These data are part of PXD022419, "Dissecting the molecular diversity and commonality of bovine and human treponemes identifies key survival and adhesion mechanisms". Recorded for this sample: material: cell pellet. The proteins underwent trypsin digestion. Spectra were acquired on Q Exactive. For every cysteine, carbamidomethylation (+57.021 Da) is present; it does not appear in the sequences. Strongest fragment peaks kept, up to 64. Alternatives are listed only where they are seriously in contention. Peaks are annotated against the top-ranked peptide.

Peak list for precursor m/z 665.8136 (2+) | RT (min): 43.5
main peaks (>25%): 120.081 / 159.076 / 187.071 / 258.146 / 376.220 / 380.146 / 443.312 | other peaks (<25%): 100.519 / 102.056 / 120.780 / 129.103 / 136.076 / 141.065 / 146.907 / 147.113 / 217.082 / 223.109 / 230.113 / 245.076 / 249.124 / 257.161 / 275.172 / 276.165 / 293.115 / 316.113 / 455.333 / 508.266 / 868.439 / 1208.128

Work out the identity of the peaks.
147.113 (y1) | 275.172 (y2) | 376.220 (y3) | 868.439 (y7) | 187.071 (b2) | 316.113 (b3) | 129.103 (y1-H2O) | 257.161 (y2-H2O) | 258.146 (y2-NH3) | 159.076 (a2) | 217.082 (int. DE-CO) | 230.113 (int. TQ) | 245.076 (int. DE) | 293.115 (int. YE) | 380.146 (int. SYE) | 102.056 (imm E) | 120.081 (imm F) | 136.076 (imm Y)

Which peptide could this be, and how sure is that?
ADEFSYEITQK
Reliability: 0.99

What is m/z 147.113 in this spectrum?
m/z 147.113 = y1; the last residue (K), charge 1+.